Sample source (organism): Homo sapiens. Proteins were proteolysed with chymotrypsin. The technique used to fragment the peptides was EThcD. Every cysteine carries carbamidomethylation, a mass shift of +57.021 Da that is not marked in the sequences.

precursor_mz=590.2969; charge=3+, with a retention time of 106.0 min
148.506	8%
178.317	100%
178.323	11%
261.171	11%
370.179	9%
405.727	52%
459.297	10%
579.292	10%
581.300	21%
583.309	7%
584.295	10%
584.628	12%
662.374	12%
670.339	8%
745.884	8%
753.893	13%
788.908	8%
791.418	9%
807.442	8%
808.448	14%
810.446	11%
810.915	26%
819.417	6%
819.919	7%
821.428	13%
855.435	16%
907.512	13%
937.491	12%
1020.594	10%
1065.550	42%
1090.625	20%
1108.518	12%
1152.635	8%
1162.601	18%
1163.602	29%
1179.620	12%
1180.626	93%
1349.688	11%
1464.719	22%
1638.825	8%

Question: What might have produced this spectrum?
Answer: DFTELDVAAEKIDRF - firm, 99%

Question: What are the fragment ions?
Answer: 584.295 (parent-H2O+++), 584.628 (parent-H2O+++ isotope), 662.374 (z5), 745.884 (z13++), 753.893 (y13++), 791.418 (z6), 807.442 (y6), 810.915 (c14++), 819.417 (z14++), 819.919 (z14++ isotope), 1108.518 (c10), 1163.602 (y10), 1349.688 (c12), 1464.719 (c13), 1638.825 (z14+H)

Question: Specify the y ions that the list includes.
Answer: y6, y10 and y13.

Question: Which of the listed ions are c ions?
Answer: c10, c12, c13 and c14.